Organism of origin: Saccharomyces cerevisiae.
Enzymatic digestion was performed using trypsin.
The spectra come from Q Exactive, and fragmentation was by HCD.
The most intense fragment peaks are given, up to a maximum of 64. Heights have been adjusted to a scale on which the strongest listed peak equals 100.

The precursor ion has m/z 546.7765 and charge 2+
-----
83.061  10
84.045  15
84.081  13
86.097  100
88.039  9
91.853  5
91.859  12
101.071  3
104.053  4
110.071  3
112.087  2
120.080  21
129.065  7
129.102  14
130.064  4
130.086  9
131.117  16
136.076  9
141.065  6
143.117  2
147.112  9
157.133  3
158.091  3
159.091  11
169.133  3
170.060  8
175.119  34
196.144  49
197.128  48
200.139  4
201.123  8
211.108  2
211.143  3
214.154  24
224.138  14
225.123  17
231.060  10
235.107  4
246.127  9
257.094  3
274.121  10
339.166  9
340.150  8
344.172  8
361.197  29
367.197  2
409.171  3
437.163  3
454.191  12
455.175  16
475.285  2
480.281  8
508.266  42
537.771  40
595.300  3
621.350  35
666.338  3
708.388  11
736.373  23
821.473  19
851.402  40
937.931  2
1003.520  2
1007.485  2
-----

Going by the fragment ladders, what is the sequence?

The precursor at m/z 546.7765, charge 2+, has a neutral mass of 1091.538 Da.

y ions in order from the C-terminus, measured from water plus a proton (19.018):
y1 175.119: +156.101 = R
y2 361.197: +186.078 = W
y3 508.266: +147.069 = F
y4 621.350: +113.084 = L/I
y5 736.373: +115.023 = D
y6 851.402: +115.029 = D
MH+ minus the last y ion: 241.14 = possibly L/I + Q (order not shown)

So far the sequence reads <gap 241.14>DDLFWR, with masses in place of the unread parts. L stands for leucine or isoleucine, which have the same mass.

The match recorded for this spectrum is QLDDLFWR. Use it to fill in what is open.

241.14: QL, 241.143 by calculation
Whole peptide: calculated 1091.540 Da, measured 1091.538.

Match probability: 99%
Assignments:
ion	m/z
imm Q-NH3	84.05
imm L/I	86.10
imm D	88.04
a1	101.07
imm R-NH3	112.09
imm F	120.08
y1-NH3	158.09
imm W	159.09
y1	175.12
a2	214.15
b2-H2O	224.14
b2-NH3	225.12
internal DD	231.06
b3-H2O	339.17
b3-NH3	340.15
y2-NH3	344.17
y2	361.20
b4-H2O	454.19
b4-NH3	455.18
y3	508.27
precursor-H2O++	537.77
y4	621.35
y5	736.37
y6	851.40